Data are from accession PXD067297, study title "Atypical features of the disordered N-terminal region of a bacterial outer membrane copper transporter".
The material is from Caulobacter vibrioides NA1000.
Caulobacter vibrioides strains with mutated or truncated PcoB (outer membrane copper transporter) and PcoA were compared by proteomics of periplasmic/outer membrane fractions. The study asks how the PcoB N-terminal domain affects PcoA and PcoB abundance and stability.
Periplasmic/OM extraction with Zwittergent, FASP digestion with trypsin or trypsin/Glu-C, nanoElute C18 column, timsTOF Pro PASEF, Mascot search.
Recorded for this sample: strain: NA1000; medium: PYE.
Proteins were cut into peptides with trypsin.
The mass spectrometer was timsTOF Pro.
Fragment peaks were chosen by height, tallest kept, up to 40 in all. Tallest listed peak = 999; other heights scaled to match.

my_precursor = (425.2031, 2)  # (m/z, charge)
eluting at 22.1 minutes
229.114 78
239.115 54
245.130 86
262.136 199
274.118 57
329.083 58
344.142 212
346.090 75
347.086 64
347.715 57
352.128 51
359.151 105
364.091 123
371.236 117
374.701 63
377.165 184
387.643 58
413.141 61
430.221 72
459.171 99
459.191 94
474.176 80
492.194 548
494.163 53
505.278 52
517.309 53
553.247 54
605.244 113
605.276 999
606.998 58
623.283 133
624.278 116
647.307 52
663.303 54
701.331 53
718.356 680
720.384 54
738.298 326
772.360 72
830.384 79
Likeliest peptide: MLIDDDK - confident
Theoretical neutral mass: 848.3950 Da | Error: -3.9 ppm | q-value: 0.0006 | Protein: Uncharacterized protein (CCNA_02436, A0A0H3CC34) | Protein positions: 1-7 | Species: Caulobacter vibrioides | Measured neutral mass: 848.392 Da | Order not shown by the fragments: D6-K7
Annotation: 262.136: y2, 377.165: y3, 492.194: y4, 605.276: y5, 718.356: y6, 245.130: b2, 359.151: y3-H2O, 474.176: y4-H2O, 701.331: y6-NH3, 344.142: internal IDD, 459.171: internal IDDD